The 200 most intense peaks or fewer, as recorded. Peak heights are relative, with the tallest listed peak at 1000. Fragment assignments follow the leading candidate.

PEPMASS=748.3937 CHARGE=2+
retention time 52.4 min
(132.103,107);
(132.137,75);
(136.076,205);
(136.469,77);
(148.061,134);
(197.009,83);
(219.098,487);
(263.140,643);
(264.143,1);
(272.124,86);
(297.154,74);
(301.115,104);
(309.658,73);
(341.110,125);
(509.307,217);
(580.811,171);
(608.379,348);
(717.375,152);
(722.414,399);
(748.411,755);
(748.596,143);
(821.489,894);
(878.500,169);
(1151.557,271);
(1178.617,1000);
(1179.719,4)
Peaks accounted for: 148.061 is y_1 | 219.098 is y_2 | 509.307 is b_5 | 608.379 is b_6 | 722.414 is b_8 | 821.489 is b_9 | 878.500 is b_10 | 1178.617 is b_13 | 272.124 is internal DGV | 297.154 is internal PAQ | 301.115 is internal GQD
Rank 1: VPAQLVGGVGQDGVAE
Probability correct: 0.98
Modified residues: none
Monoisotopic mass: 1494.7678 Da
Precursor error: +3.4 ppm
Intensity explained: 58%
Measured neutral mass: 1494.773 Da

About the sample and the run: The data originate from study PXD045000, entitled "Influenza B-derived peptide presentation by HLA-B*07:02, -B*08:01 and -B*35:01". The material is from Homo sapiens. Sample details: strain: C1R.B*07:02; material: B-lymphoblastoid cells; genotype: transfected with HLA-B*07:02; treatment: uninfected; extract: HLA class I peptides immunopurified with W6/32 antibody; fraction: pool 4. The samples were not digested with a protease. Data were collected on Q Exactive.